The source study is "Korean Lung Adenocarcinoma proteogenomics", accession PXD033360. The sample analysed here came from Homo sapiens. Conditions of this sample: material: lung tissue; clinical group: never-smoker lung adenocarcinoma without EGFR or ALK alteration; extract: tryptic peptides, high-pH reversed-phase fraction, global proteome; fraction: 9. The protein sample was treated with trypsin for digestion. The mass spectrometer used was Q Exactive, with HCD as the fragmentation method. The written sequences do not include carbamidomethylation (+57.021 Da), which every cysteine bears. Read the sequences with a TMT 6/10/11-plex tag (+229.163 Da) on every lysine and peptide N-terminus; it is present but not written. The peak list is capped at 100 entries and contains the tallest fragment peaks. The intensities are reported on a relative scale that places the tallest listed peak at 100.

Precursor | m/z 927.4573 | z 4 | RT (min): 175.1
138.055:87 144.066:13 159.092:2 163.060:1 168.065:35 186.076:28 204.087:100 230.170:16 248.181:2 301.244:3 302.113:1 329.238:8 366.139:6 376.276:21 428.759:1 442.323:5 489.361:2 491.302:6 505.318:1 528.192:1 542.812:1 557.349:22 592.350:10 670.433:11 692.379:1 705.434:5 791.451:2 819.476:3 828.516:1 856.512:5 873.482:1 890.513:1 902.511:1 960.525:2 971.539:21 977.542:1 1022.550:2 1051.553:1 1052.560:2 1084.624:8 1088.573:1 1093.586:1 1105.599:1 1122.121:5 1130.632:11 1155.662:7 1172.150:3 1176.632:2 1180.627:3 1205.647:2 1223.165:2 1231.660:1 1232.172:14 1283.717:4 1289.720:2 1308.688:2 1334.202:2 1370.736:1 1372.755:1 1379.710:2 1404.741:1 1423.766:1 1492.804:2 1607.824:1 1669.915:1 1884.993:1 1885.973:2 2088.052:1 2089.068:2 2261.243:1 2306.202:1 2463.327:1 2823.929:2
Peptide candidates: {"VIDLWDLAQSANLTDK carrying about 1445 Da of N-glycan of unsettled composition, taking the precursor as the M+2 isotope peak": "90%"}
Annotated peaks: 138.055 [HexNAc fragment] | 144.066 [HexNAc fragment] | 159.092 [W immonium] | 168.065 [HexNAc-2H2O] | 186.076 [HexNAc-H2O] | 204.087 [HexNAc] | 230.170 [cleaved tag] | 301.244 [a1] | 302.113 [int WD] | 329.238 [b1] | 366.139 [HexHexNAc] | 376.276 [y1] | 442.323 [b2] | 491.302 [y2] | 528.192 [Hex2HexNAc] | 557.349 [b3] | 592.350 [y3] | 670.433 [b4] | 705.434 [y4] | 819.476 [y5] | 828.516 [a5] | 856.512 [b5] | 873.482 [y6-NH3] | 890.513 [y6] | 960.525 [y7-NH3] | 971.539 [b6] | 977.542 [y7] | 1084.624 [b7] | 1088.573 [y8-NH3] | 1105.599 [y8] | 1130.632 [Y0(2+)] | 1155.662 [b8] | 1176.632 [y9] | 1232.172 [Y1(2+)] | 1283.717 [b9] | 1289.720 [y10] | 1404.741 [y11] | 1423.766 [b11-H2O] | 1884.993 [b15] | 2463.327 [Y1]